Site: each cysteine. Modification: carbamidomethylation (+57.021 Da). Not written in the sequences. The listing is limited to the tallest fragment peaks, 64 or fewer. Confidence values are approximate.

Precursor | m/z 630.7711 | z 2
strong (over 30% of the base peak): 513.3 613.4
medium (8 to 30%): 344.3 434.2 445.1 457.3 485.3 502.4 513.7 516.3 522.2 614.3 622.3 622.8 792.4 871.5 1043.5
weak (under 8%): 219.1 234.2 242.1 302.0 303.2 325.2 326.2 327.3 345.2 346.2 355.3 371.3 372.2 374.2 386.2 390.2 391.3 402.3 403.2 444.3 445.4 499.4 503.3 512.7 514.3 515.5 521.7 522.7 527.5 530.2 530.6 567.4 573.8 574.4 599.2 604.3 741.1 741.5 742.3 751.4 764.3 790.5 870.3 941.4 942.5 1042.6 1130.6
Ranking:
  MSTAEQDTYSK (near certain, 99%)
Mods: none
Molecular formula: C51H81N13O22S
Precursor error: -5.0 ppm
Cleavages seen: 5 of 10
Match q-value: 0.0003
Protein match: Uncharacterized protein (AB1Y20_020754, A0AB34JY42)
Organism: Prymnesium parvum
Precursor neutral mass: 1259.528 Da
Peak identities: y5 613.4, y5 M+1 614.3, y9^2 522.2, y7 870.3, b2 219.1, b3-H2O 302.0, b4 391.3, y2 234.2, y9 1042.6, y8 941.4

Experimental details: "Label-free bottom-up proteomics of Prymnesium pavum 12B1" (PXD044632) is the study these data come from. The sample comes from Prymnesium parvum. Lyophilized cells lysed in urea/SDS buffer, sonicated, reduced (DTT), alkylated (IAA), trypsin digested; nanoLC C18 (150 mm) 183-min gradient, Orbitrap Fusion positive mode, data-dependent HCD with ion-trap MS2. Conditions of this sample: strain: 12B1; material: lyophilized cell pellet; extract: tryptic peptides (urea/SDS lysate). The digesting enzyme was trypsin. Measured on Orbitrap Fusion (CID). Fragment m/z values are accurate only to about 0.5.